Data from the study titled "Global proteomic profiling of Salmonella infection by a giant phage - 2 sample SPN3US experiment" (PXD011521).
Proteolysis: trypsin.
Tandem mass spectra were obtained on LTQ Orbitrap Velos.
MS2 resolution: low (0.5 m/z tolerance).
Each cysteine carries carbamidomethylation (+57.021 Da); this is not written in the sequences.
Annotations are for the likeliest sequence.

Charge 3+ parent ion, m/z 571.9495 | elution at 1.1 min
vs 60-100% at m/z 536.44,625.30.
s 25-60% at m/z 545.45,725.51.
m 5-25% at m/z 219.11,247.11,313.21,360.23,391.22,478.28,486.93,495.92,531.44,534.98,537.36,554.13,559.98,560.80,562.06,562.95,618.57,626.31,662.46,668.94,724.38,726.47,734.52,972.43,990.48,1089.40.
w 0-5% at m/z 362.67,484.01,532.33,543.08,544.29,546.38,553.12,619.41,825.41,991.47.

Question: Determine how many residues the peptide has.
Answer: Its length is 15 residues.

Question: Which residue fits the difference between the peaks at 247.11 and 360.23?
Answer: Gap: 113.12 | Match: leucine or isoleucine (L/I) | Residue mass: 113.08

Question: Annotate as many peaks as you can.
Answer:
m/z 391.22: y3
m/z 478.28: y4
m/z 625.30: y5
m/z 313.21: y5²⁺
m/z 724.38: y6
m/z 362.67: y6²⁺
m/z 825.41: y7
m/z 534.98: y9²⁺
m/z 734.52: y13²⁺
m/z 247.11: b2
m/z 360.23: b3
m/z 532.33: b5
m/z 990.48: b9
m/z 495.92: b9²⁺
m/z 545.45: b10²⁺
m/z 662.46: b12²⁺
m/z 668.94: y12-H2O²⁺
m/z 725.51: y13-H2O²⁺
m/z 972.43: b9-H2O
m/z 486.93: b9-H2O²⁺
m/z 536.44: b10-H2O²⁺
m/z 219.11: a2
m/z 618.57: y11-H2O²⁺ or b11²⁺
m/z 626.31: y5+i
m/z 991.47: b9+i

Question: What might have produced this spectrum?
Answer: FVITANDQTVFSESR, 99%

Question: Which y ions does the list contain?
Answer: y3, y4, y5, y6, y7, y9 and y13.